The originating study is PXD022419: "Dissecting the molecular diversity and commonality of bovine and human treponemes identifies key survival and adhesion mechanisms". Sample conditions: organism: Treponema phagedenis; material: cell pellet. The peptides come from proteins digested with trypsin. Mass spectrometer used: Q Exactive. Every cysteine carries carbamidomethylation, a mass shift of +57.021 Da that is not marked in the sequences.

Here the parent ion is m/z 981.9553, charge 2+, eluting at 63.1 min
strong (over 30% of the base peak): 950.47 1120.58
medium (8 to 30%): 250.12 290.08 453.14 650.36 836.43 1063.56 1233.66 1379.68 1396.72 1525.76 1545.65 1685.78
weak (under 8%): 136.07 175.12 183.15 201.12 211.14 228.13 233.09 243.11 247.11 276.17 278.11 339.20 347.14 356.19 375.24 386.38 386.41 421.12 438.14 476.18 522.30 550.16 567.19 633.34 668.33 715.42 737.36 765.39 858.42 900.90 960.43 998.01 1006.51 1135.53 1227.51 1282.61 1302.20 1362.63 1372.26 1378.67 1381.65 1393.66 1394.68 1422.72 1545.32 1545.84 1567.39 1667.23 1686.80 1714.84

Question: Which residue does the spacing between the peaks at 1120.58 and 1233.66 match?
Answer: It works out to 113.08, which fits leucine or isoleucine (L/I) (residue mass 113.08).

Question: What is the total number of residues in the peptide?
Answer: A total of 16 residues.

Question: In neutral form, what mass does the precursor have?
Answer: The calculation (m/z − 1.00728) × 2 returns 1961.896 Da.

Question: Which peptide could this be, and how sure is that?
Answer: NYCEYLGLNADQFVTR
Conf.: 99%

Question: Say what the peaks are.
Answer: 1120.58: y10 | 950.47: y8 | 1396.72: y12 | 1233.66: y11 | 650.36: y5 | 1525.76: y13 | 1063.56: y9 | 453.14: internal-YCE | 250.12: a2 | 836.43: y7 | 290.08: internal-CE | 438.14: b3 | 136.07: immonium Y | 278.11: b2 | 228.13: internal-LN | 276.17: y2 | 175.12: y1 | 567.19: b4 | 633.34: y5-NH3 | 375.24: y3 | 765.39: y6 | 550.16: b4-NH3 | 356.19: internal-GLNA | 522.30: y4 | 421.12: b3-NH3 | 201.12: internal-VT